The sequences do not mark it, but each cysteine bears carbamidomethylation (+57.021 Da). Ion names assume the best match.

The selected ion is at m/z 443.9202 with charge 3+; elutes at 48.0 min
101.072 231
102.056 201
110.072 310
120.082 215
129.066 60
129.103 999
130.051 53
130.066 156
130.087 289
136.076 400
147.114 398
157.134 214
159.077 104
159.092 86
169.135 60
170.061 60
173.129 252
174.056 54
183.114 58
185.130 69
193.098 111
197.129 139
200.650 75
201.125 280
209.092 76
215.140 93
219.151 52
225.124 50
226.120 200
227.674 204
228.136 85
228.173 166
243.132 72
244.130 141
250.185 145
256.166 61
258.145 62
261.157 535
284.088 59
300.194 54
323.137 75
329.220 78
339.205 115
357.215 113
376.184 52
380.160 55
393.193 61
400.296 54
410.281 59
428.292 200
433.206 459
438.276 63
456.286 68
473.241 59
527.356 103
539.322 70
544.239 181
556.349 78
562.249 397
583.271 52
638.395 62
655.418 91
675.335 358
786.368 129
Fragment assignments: {"147.114": "y1", "261.157": "y2", "376.184": "y3", "433.206": "y4", "562.249": "y5", "675.335": "y6", "228.173": "b2", "329.220": "b3", "428.292": "b4", "527.356": "b5", "655.418": "b6", "129.103": "y1-H2O", "130.087": "y1-NH3", "244.130": "y2-NH3", "544.239": "y5-H2O", "786.368": "y7-NH3", "393.193": "y7-H2O++", "410.281": "b4-H2O", "638.395": "b6-NH3", "400.296": "a4", "300.194": "int(TVV)", "101.072": "imm Q", "102.056": "imm E"}
Peptide: VKTVVQLEGDNK (0.99)
Modified residues: none
Elemental formula: C57H100N16O20
Calculated monoisotopic mass: 1328.7300 Da
Error: +6.6 ppm
Bonds covered: 10 of 11
Protein match: Fatty acid-binding protein, liver (FABP1, P07148)
Residues: 79-90
Taxon: Homo sapiens
Observed mass: 1328.739 Da
Stretches of unproven order: V1-K2

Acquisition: Source organism: Homo sapiens. Digestion enzyme: trypsin. Fragmented using HCD.